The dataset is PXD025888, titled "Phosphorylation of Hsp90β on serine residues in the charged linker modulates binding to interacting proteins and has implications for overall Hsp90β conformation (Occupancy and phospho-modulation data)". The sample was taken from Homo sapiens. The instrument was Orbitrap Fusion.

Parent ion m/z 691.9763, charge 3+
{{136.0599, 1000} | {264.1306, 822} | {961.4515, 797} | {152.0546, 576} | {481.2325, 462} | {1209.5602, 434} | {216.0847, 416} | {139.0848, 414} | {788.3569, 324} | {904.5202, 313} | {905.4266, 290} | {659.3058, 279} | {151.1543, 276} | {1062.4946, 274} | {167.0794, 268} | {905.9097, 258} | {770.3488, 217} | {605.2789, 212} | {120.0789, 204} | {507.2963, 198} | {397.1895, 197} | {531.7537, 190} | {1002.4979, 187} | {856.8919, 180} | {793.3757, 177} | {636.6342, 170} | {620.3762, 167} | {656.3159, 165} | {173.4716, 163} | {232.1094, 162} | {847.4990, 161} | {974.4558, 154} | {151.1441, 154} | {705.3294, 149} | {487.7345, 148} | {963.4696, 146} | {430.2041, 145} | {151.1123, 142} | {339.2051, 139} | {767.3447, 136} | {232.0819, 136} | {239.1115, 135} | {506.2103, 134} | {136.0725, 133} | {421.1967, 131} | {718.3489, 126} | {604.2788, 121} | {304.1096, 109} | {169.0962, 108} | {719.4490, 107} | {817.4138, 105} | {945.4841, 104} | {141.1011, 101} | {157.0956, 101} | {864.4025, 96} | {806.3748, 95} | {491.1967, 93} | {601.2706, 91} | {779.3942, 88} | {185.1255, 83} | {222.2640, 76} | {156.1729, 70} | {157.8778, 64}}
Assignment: S[+79.9663]PPSSSEIFTPAHEENVR[+10.0083], 98%
Precursor mass error: -0.4 ppm
Organism: Homo sapiens
Measured neutral mass: 2072.907 Da
Peak labels: 264.1306: b3-H3PO4 | 961.4515: y8 | 481.2325: y8^2 | 1209.5602: y10 | 905.4266: y16^2 | 659.3058: precursor-H3PO4^3 | 1062.4946: y9 | 167.0794: b2-H3PO4 | 605.2789: y10^2 | 120.0789: imm. F | 397.1895: y6^2 | 531.7537: y9^2 | 856.8919: y15^2 | 793.3757: y6 | 656.3159: y5 | 767.3447: b8-H3PO4 | 304.1096: internal-SSE | 864.4025: y7 | 601.2706: internal-PSSSEI | 185.1255: y1